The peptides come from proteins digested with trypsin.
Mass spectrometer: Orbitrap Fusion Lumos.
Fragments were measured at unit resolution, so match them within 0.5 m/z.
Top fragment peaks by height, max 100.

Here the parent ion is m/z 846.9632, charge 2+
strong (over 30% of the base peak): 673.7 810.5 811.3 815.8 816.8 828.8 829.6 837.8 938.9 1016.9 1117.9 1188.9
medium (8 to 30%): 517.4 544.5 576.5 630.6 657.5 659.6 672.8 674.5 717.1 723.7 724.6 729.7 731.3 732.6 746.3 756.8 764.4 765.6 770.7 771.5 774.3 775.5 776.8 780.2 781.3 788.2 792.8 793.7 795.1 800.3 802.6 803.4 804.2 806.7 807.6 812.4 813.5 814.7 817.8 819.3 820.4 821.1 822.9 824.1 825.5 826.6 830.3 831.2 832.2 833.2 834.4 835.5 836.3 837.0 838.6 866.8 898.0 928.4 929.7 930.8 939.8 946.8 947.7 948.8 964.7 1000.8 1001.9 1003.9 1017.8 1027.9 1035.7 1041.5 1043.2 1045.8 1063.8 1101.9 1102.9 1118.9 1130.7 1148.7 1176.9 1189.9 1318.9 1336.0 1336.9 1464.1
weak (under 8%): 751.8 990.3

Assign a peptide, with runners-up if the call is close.
TQQFATSSLVIQELK, probability 99%

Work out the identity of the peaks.
y10 1117.9
y11 1188.9
y9 1016.9
prec-H2O^2 837.8
y8 929.7
y5 630.6
y9 13C 1017.8
y12 1336.0
y11 13C 1189.9
y13 1464.1
y6 729.7
y10 13C 1118.9
b6-H2O or y12-H2O^2 659.6
b5 576.5
b10 1063.8
y4 517.4
y12 13C 1336.9
y8 13C 930.8
b9 964.7
y12-NH3 1318.9

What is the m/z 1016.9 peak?
Assignment for m/z 1016.9: y9, i.e. the last 9 residues (SSLVIQELK), charge 1+.

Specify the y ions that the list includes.
y4, y5, y6, y8, y9, y10, y11, y12 and y13.

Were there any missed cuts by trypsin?
No missed sites.

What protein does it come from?
VWFA domain-containing protein (SELMODRAFT_444450, D8SAN7), residues 348 to 362.